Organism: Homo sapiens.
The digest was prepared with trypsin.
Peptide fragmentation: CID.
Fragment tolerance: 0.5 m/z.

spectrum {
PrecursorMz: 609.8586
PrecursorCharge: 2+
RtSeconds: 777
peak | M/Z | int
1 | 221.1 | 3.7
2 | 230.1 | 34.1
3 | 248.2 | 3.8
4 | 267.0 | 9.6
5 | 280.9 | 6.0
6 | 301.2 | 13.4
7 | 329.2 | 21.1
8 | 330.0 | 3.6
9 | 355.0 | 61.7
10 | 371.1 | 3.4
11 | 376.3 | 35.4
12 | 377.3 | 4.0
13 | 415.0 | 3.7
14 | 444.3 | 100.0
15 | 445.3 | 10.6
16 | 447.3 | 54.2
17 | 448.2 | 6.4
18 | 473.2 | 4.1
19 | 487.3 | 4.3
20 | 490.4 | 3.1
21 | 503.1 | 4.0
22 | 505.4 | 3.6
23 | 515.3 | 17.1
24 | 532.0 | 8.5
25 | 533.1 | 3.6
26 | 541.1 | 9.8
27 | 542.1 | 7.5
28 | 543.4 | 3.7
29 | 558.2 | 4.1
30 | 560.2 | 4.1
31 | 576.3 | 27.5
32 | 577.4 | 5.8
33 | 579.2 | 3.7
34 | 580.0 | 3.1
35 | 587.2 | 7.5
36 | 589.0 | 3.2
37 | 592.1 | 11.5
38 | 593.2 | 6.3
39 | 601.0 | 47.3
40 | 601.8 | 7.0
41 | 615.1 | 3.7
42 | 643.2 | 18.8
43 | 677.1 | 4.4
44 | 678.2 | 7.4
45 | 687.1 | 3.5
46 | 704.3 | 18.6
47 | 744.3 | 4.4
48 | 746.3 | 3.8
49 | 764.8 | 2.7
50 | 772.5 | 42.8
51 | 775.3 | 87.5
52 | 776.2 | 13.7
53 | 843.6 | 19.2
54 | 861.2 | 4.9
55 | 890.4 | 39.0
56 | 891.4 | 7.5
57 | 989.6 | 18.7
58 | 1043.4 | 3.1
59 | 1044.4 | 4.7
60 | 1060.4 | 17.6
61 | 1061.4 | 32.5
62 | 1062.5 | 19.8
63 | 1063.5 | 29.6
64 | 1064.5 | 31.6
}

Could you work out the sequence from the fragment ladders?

Neutral mass 1217.703 Da (precursor m/z 609.8586, 2+).

y-ion ladder, read starting at the C-terminus, from H2O plus a proton (19.018):
y1 376.3: +357.3 = K(+229.16)
y2 447.3: +71.0 = A
y3 576.3: +129.0 = E
y4 704.3: +128.0 = Q
y5 775.3: +71.0 = A
y6 890.4: +115.1 = D
Remainder from the last y ion to MH+: 328.3 = V with the terminal +229.16

b series (read from the N-terminus; start 1.007, a proton):
b1 329.2: +328.2 = V with the terminal +229.16
b2 444.3: +115.1 = D
b3 515.3: +71.0 = A
b4 643.2: +127.9 = Q
b5 772.5: +129.3 = E
b6 843.6: +71.1 = A
From the final b ion to the whole peptide (MH+ minus water): 357.1 = K(+229.16)

[TMT6plex]-VDAQEAK[TMT6plex], calculated mass 1217.702 Da, is the peptide that was matched.

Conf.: 99%
Peak identities: a1 (301.2), b1 (329.2), y1 (376.3), y1 13C (377.3), b2 (444.3), b2 13C (445.3), y2 (447.3), y2 13C (448.2), a3 (487.3), b3 (515.3), y3 (576.3), y3 13C (577.4), precursor-H2O²⁺ (601.0), b4 (643.2), y4 (704.3), b5 (772.5), y5 (775.3), y5 13C (776.2), b6 (843.6), y6 (890.4), y6 13C (891.4)